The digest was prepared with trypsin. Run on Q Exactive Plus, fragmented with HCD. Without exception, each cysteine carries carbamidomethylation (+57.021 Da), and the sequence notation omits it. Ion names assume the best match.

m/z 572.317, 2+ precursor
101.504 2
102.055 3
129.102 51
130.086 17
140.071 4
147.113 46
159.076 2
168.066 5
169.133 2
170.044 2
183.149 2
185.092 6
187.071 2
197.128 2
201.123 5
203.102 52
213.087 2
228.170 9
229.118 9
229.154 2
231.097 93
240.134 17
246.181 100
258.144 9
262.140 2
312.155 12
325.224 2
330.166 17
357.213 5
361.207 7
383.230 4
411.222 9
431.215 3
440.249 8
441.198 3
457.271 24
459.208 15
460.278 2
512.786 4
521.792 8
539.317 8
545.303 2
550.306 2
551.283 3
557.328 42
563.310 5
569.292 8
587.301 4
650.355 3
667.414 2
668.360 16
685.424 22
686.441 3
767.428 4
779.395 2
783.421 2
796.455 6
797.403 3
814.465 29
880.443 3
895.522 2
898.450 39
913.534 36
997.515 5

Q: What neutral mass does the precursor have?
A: 1142.619 Da, i.e. (m/z − 1.00728) × 2.

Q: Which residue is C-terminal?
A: Lysine, K.

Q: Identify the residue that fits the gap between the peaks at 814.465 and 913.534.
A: The separation is 99.069, consistent with valine (V) at residue mass 99.068.

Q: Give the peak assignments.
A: 147.113 [y1 +K], 246.181 [y2 +V], 361.207 [y3 +D], 460.278 [y4 +V], 557.328 [y5 +P], 685.424 [y6 +K], 814.465 [y7 +E], 913.534 [y8 +V], 457.271 [y8^2], 521.792 [y9^2 +E], 231.097 [b2 +TE], 330.166 [b3 +V], 459.208 [b4 +E], 587.301 [b5 +K], 783.421 [b7 +PV], 898.450 [b8 +D], 997.515 [b9 +V], 129.102 [y1-H2O], 130.086 [y1-NH3], 228.170 [y2-H2O], 229.154 [y2-NH3], 539.317 [y5-H2O], 667.414 [y6-H2O], 796.455 [y7-H2O], 895.522 [y8-H2O], 512.786 [y9-H2O^2], 213.087 [b2-H2O], 312.155 [b3-H2O], 441.198 [b4-H2O], 569.292 [b5-H2O], 880.443 [b8-H2O], 203.102 [a2], 431.215 [a4], 563.310 [precursor-H2O^2], 169.133 [int PV-CO], 197.128 [int PV], 201.123 [int EV-CO], 229.118 [int EV], 240.134 [int EK-H2O], 258.144 [int EK], 325.224 [int KPV], 357.213 [int VEK], 411.222 [int PVDV], 440.249 [int KPVD], 102.055 [imm E]

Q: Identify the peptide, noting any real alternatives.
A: TEVEKPVDVK, probability 99%

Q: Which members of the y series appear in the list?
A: y1, y2, y3, y4, y5, y6, y7, y8 and y9.

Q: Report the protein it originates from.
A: SAP domain-containing protein (AXG93_412s1140, A0A176VQI2), residues 83 to 92; number of other genes with the same peptide: 1.